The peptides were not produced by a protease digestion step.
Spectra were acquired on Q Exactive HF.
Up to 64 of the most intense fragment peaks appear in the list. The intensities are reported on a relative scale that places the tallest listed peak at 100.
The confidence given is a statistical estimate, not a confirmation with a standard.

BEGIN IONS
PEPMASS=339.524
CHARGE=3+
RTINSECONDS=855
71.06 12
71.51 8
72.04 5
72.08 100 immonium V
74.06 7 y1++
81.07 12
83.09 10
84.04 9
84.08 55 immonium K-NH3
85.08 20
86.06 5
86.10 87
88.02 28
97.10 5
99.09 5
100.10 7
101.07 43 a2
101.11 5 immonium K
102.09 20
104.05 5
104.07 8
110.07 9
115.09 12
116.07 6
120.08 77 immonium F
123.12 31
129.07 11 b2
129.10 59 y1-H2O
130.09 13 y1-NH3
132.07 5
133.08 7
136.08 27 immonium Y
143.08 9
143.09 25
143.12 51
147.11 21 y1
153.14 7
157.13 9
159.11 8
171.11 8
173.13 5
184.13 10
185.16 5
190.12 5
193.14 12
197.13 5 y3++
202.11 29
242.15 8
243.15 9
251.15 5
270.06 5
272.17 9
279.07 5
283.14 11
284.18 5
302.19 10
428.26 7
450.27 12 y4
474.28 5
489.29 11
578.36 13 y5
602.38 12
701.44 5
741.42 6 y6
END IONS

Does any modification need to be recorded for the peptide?
None.

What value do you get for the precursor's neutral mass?
With 1.00728 as the proton mass, (m/z − 1.00728) × 3 = 1015.550 Da.

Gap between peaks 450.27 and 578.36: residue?
Observed difference: 128.09. Matching residue: lysine (K). Residue mass: 128.09.

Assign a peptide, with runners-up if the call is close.
GAFYKGFVK, 99%

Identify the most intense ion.
m/z 72.08 is labelled immonium V, which refers to the immonium ion of valine.